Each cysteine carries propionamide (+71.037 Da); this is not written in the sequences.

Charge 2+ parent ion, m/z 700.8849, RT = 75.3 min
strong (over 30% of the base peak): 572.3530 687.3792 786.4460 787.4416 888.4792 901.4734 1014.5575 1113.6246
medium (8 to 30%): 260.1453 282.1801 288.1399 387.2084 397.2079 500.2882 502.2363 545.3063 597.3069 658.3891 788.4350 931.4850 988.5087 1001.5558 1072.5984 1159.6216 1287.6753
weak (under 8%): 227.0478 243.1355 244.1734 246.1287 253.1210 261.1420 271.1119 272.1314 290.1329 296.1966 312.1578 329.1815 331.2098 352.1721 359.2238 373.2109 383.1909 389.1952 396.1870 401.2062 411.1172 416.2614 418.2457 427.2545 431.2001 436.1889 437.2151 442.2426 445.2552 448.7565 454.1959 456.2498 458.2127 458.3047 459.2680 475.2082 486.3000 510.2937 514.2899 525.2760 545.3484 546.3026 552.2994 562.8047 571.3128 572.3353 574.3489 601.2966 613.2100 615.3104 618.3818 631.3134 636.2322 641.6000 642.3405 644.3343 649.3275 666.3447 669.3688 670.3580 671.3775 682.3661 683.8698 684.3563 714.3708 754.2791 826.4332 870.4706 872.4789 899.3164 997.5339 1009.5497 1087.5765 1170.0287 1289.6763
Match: ICVLDVDLQGVR - confident, 99%
PTMs: only the fixed ones
Theoretical neutral mass: 1399.7493 Da
Matched intensity: 53%
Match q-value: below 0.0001
From protein: Guanylate kinase (GUK1, Q16774)
Residues: 97-108
Organism: Homo sapiens
Observed mass: 1399.755 Da
Labelled peaks:
1014.56: y(9)
901.47: y(8)
1113.62: y(10)
687.38: y(6)
786.45: y(7)
572.35: y(5)
387.21: b(3)
288.14: b(2)
260.15: a(2)
597.31: b(5)-H2O
1287.68: y(11)
500.29: b(4)
502.24: internal CVLD
331.21: y(3)
442.24: y(4)-NH3
459.27: y(4)
670.36: y(6)-NH3
997.53: y(9)-NH3
644.33: y(11)++
669.37: y(6)-H2O
615.31: b(5)
427.25: internal VLDV
Looks chimeric with: LESALTELEQLR, 2+, precursor 701.39. Ions: b(2) 243.14, b(4) 401.21, y(3) 416.26, b(5) 514.29, y(4) 545.31, y(5) 658.39, y(7) 888.48, y(9) 1072.60

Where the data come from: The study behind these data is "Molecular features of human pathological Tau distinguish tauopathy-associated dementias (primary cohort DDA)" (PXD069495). The sample originates from Homo sapiens. Conditions of this sample: material: cerebral cortex; clinical group: Alzheimer disease; extract: sarkosyl-insoluble fraction. The protease used was trypsin. Acquisition instrument: timsTOF Pro.